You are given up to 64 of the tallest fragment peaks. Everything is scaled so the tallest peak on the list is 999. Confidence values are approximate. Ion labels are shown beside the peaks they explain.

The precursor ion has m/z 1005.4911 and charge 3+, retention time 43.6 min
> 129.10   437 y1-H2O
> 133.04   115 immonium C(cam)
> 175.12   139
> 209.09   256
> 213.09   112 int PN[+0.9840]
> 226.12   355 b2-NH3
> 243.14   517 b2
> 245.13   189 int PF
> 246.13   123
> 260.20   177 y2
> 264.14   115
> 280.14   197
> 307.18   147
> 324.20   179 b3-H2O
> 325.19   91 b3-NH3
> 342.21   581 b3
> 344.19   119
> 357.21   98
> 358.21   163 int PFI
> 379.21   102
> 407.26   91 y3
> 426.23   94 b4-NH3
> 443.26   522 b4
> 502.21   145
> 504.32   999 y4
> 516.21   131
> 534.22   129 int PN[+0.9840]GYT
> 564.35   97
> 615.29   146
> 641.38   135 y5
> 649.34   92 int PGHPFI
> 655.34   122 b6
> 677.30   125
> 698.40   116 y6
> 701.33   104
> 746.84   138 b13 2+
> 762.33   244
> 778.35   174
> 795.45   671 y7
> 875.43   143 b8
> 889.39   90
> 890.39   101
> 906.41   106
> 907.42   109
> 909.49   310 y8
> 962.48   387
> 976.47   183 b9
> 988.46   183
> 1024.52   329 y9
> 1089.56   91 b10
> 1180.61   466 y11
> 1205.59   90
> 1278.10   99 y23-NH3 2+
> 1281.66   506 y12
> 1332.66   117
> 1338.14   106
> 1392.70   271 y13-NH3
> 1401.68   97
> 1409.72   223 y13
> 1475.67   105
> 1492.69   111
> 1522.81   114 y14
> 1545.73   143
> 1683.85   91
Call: NKVTPN[+0.9840]GYTLDQC[+57.0215]IQTGVDNPGHPFIK
Confidence: 0.99
Not ruled out: none close
Mods: deamidation on N6 and carbamidomethylation on C13
Elemental formula: C132H204N36O43S
Intensity explained: 67%
Bond coverage: 19 of 26
Neutral mass: 3013.451 Da
Residues whose order the peaks leave open: N1-K2, P5-N6, G7-Y8, D11-C13, G17-V18, I26-K27

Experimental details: Derived from Homo sapiens. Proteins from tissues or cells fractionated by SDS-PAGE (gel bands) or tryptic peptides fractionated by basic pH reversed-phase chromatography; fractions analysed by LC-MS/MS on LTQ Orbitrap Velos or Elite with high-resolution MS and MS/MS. Sample details: clinical group: histologically normal; time: fetal; material: heart; extract: basic reversed-phase peptide fractionation; method: basic reversed-phase fractionation, LTQ Orbitrap Elite; fraction: 03. The peptides result from digestion with trypsin. Fragmentation mode: HCD.